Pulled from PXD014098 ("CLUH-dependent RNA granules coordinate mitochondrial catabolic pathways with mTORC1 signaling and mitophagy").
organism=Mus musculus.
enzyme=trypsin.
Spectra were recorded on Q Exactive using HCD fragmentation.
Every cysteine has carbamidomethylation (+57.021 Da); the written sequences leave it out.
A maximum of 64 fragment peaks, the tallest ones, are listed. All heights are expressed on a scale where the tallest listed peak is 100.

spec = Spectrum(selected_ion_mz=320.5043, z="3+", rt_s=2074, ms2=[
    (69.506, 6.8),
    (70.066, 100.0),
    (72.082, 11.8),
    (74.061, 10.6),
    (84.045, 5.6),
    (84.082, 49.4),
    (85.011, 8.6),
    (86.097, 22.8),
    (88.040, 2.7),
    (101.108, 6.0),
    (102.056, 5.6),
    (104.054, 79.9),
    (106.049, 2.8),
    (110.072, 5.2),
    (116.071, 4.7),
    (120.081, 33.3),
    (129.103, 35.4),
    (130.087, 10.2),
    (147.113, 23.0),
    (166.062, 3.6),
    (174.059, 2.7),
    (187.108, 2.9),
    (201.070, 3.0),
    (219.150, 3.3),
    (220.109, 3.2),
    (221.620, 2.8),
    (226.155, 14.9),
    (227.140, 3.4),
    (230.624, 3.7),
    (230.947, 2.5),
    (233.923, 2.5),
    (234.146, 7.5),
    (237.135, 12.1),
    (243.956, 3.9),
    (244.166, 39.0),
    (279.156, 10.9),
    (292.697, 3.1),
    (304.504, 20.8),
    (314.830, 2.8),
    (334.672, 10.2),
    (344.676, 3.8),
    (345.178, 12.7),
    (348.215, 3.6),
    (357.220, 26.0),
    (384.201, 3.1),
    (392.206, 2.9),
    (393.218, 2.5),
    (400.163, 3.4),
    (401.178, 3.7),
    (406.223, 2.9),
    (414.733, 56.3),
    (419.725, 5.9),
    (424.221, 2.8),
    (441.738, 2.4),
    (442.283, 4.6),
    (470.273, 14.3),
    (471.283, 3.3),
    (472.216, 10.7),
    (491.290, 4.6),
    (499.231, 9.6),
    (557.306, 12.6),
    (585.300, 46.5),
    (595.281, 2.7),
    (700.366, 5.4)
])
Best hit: MDERALPK, probability 98%
Modifications: none
Elemental formula: C40H70N12O13S
Calculated monoisotopic mass: 958.4906 Da
Error: +0.5 ppm
Explained intensity: 64%
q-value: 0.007
From protein: Heterogeneous nuclear ribonucleoprotein M (Hnrnpm, Q9D0E1)
Observed mass: 958.491 Da
Stretches of unproven order: R4-L6
Fragment assignments: 70.066 [imm. P], 74.061 [y1²⁺], 84.045 [imm. E-H2O], 84.082 [imm. K-NH3], 86.097 [imm. L/I], 88.040 [imm. D], 101.108 [imm. K], 102.056 [imm. E], 104.054 [imm. M], 129.103 [y1-H2O], 130.087 [y1-NH3], 147.113 [y1], 226.155 [y2-H2O], 227.140 [y2-NH3], 244.166 [y2], 292.697 [y5²⁺], 314.830 [p-NH3³⁺], 348.215 [y6-H2O²⁺], 357.220 [y6²⁺], 401.178 [internal-DER], 406.223 [y7-NH3²⁺], 414.733 [y7²⁺], 470.273 [internal-ERAL], 472.216 [internal-DERA]